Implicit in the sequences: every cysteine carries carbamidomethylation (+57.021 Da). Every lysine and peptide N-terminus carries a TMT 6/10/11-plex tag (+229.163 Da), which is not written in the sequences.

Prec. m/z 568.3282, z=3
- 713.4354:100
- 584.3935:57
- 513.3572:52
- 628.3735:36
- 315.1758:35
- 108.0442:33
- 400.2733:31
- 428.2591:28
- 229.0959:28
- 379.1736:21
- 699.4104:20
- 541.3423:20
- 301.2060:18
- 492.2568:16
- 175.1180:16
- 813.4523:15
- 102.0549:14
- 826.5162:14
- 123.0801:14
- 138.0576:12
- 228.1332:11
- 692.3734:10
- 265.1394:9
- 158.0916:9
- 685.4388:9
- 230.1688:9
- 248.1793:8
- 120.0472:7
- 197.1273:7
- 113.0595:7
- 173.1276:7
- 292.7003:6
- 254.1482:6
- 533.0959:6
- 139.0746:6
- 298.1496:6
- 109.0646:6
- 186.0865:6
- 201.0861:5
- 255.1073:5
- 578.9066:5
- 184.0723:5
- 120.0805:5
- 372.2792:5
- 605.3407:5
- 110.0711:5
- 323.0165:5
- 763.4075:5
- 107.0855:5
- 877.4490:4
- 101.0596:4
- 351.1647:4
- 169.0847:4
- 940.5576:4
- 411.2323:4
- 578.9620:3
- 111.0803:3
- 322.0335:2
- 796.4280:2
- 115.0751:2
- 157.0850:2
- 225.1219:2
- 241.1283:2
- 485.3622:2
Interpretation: AVLAELNASLLGM[+15.9949]R
Reliability: secure
Other contenders: nothing close
Mods: oxidation on M13 | Elemental formula: C71[13C]4H132N19[15N]O22S | Calculated monoisotopic mass: 1701.9650 Da | Explained intensity: 71% | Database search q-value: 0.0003 | From protein: Ribosome quality control complex subunit NEMF (Nemf, Q8CCP0) | Protein positions: 12-25 | Measured neutral mass: 1701.963 Da
Annotated peaks: 102.0549 (Imm-E), 158.0916 (y1-NH3), 175.1180 (y1), 186.0865 (int NA), 201.0861 (int AE), 228.1332 (int LN), 230.1688 (intact tag), 301.2060 (b1), 315.1758 (y3-CH4SO), 372.2792 (a2), 379.1736 (y3), 400.2733 (b2), 428.2591 (y4-CH4SO), 485.3622 (a3), 492.2568 (y4), 513.3572 (b3), 541.3423 (y5-CH4SO), 584.3935 (b4), 605.3407 (y5), 628.3735 (y6-CH4SO), 685.4388 (a5), 692.3734 (y6), 699.4104 (y7-CH4SO), 713.4354 (b5), 763.4075 (y7), 813.4523 (y8-CH4SO), 826.5162 (b6), 877.4490 (y8), 940.5576 (b7)

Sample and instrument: Organism of origin: Mus musculus. Sample details: material: CD4+ T cell blasts; extract: streptavidin affinity purification; mixed: p110δ-AviTag vs control pull-down, unstimulated vs TCR-stimulated. Enzyme used for proteolysis: trypsin. Mass spectrometer: Q Exactive Plus. Fragmentation method: HCD.